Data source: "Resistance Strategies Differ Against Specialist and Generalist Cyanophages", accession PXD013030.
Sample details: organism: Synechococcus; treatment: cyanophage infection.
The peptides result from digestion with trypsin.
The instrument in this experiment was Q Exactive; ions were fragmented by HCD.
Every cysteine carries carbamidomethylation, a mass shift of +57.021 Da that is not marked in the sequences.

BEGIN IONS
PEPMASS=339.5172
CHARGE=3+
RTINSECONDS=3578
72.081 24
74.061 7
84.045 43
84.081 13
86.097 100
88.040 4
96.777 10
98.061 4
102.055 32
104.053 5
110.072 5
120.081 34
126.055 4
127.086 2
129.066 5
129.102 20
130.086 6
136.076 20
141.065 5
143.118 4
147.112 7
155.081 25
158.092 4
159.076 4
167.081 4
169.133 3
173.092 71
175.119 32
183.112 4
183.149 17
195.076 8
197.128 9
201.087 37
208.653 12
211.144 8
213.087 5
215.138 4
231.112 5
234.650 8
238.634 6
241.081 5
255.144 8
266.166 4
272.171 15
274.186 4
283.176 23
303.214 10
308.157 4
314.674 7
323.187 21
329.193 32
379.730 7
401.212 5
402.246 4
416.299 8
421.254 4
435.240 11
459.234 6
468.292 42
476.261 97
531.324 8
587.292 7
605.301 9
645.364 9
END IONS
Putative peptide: EEINDLKR, 0.99
Mods: none
Theoretical neutral mass: 1015.5298 Da
Precursor mass error: -0.1 ppm
Residues the ladder does not order: none
Annotation:
  84.045 E-H2O immonium
  84.081 K-NH3 immonium
  86.097 L/I immonium
  88.040 D immonium
  102.055 a1+
  158.092 y1-NH3+
  175.119 y1+
  208.653 y3++
  241.081 b2-H2O+
  266.166 y4++
  303.214 y2+
  314.674 y5-NH3++
  323.187 y5++
  379.730 y6++
  416.299 y3+
  531.324 y4+
  645.364 y5+